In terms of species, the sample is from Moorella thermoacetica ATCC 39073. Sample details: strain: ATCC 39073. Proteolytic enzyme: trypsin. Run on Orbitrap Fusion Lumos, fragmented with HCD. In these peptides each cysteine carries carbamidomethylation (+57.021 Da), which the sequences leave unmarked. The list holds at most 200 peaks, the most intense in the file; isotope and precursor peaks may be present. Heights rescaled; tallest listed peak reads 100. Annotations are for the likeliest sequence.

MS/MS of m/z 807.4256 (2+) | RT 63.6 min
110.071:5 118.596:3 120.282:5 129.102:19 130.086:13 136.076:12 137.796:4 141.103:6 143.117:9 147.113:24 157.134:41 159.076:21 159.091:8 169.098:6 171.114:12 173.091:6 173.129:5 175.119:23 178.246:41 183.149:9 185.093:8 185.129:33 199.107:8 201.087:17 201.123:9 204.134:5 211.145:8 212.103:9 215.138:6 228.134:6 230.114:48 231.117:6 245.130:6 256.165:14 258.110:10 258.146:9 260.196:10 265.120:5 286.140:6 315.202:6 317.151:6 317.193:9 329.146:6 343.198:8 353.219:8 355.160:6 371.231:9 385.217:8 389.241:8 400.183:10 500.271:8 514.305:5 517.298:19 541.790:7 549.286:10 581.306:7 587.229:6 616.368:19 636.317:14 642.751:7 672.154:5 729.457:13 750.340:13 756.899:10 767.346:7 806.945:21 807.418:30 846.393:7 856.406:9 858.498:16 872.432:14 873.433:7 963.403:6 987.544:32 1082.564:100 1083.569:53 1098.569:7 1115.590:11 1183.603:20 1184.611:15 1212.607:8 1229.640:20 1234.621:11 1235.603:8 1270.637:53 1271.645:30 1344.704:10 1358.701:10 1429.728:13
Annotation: {"157.134": "a2", "185.129": "b2", "987.544": "y8", "147.113": "y1", "1229.640": "y10", "616.368": "y5", "129.102": "y1-H2O", "517.298": "y4", "858.498": "y7", "256.165": "b3", "1429.728": "y12", "729.457": "y6", "130.086": "y1-NH3", "1115.590": "y9", "260.196": "y2", "1358.701": "y11", "549.286": "y9-H2O++", "371.231": "y3-H2O", "1212.607": "y10-NH3", "389.241": "y3", "500.271": "y4-NH3", "385.217": "b4", "1098.569": "y9-NH3"}
Best match: ALAENQEELVQEIK (confidence 99%)
Formula: C69H116N18O26
Calculated mass: 1612.8308 Da
Error: +3.6 ppm
Matched intensity: 29%
Backbone bonds with an ion: 12 of 13
Residues whose order the peaks leave open: A1-L2